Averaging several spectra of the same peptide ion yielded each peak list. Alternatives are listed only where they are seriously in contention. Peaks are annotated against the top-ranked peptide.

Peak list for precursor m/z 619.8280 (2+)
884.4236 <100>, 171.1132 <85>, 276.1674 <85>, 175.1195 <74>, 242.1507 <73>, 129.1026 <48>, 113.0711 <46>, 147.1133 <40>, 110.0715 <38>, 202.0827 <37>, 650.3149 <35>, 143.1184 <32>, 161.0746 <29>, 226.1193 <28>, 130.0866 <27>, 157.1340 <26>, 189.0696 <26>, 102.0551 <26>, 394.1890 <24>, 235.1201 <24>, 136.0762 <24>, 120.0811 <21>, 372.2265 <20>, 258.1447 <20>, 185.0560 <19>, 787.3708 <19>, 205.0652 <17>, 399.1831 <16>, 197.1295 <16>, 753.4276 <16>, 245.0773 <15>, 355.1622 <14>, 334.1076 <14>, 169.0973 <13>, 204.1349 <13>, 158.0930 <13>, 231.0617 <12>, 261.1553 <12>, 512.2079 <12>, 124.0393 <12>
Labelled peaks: 110.0715 imm(H), 143.1184 a2, 158.0930 y1-NH3, 171.1132 b2, 175.1195 y1, 235.1201 PH internal, 242.1507 b3, 276.1674 y2, 394.1890 y7(2+), 650.3149 y6, 787.3708 y7, 884.4236 y8
What it could be:
1. GIAIPHGTTDTR - 99%
Elemental formula: C52H87N17O18
Calculated monoisotopic mass: 1237.6415 Da
Protein match: Multiphosphoryl transfer protein (fruB, P69811)
Protein's organism: Escherichia coli

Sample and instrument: This sample is of Escherichia coli origin. Ion dissociation was performed by HCD.